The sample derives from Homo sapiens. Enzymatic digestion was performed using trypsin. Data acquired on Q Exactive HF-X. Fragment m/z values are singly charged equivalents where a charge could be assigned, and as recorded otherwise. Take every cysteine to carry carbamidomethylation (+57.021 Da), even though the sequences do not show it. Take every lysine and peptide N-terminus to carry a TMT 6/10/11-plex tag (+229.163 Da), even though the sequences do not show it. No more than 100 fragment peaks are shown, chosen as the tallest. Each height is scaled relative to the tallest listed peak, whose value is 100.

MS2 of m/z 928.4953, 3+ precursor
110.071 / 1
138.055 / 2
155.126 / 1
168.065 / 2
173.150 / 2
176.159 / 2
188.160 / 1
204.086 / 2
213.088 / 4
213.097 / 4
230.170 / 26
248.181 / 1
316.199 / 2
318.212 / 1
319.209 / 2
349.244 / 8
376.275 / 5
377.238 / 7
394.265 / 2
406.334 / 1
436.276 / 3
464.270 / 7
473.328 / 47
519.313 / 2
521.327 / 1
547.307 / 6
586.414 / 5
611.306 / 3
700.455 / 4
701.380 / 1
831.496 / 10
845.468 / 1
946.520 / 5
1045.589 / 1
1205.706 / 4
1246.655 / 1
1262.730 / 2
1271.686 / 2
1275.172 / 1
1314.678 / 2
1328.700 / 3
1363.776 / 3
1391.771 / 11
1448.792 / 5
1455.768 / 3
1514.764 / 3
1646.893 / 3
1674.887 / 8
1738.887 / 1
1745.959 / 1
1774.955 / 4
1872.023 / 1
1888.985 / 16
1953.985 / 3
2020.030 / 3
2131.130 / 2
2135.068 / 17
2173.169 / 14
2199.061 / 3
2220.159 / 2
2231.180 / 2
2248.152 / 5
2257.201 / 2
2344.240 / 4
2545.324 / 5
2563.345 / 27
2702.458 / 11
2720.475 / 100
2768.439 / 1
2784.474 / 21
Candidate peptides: {"FSM[Oxidation]PGFKGEGPEVDMNLPK": 0.99}
Chemical formula: C117[13C]12H202N25[15N]3O35S2; Theoretical neutral mass: 2782.4642 Da; Precursor mass error: -0.1 ppm; Cleavages seen: 14 of 18; Species: Homo sapiens; Precursor neutral mass: 2782.464 Da; Order not fixed by the main ion series: P4-F6, G8-E9, P11-E12
Labelled peaks: 376.275 -> y1; 473.328 -> y2; 586.414 -> y3; 700.455 -> y4; 831.496 -> y5; 946.520 -> y6; 1045.589 -> y7; 1271.686 -> y9; 1328.700 -> y10; 1514.764 -> y12; 1872.023 -> y13; 2173.169 -> y16; 377.238 -> b1; 464.270 -> b2; 611.306 -> b3; 1455.768 -> b9; 1738.887 -> b12; 547.307 -> b3-CH4SO; 701.380 -> b5-CH4SO; 1205.706 -> b7-CH4SO; 1262.730 -> b8-CH4SO; 1391.771 -> b9-CH4SO; 1448.792 -> b10-CH4SO; 1674.887 -> b12-CH4SO; 1888.985 -> b14-CH4SO; 2020.030 -> b15-CH4SO; 349.244 -> a1; 436.276 -> a2; 845.468 -> PGFKGE internal; 230.170 -> whole tag